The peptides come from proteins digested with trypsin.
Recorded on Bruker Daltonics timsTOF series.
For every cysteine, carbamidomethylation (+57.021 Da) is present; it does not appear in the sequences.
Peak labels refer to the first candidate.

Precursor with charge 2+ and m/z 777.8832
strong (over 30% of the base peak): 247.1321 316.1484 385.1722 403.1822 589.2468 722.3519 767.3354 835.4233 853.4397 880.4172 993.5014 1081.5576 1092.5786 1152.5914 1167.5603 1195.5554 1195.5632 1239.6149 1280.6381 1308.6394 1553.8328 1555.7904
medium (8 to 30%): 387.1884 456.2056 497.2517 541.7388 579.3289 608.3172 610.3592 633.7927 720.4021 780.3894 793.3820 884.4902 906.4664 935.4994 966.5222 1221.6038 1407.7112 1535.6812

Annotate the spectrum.
247.1321: y2 | 316.1484: b3 | 385.1722: b4-H2O | 387.1884: int. DLSA | 403.1822: b4 | 456.2056: b5-H2O | 541.7388: b10^2+ | 589.2468: b6 | 610.3592: y5 | 835.4233: y7-H2O | 853.4397: y7 | 966.5222: y8 | 1081.5576: y9 | 1152.5914: y10 | 1167.5603: a11 | 1195.5554: b11 | 1221.6038: y11-H2O | 1239.6149: y11 | 1280.6381: a12 | 1308.6394: b12 | 1407.7112: b13

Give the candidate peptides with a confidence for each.
SDLSADINEHLIVE (99%)

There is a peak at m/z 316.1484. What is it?
Identity of m/z 316.1484: b3 - the first 3 residues (SDL), charge 1+.

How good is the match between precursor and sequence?
Compared with the calculated m/z (777.8859), the error amounts to -3.5 ppm.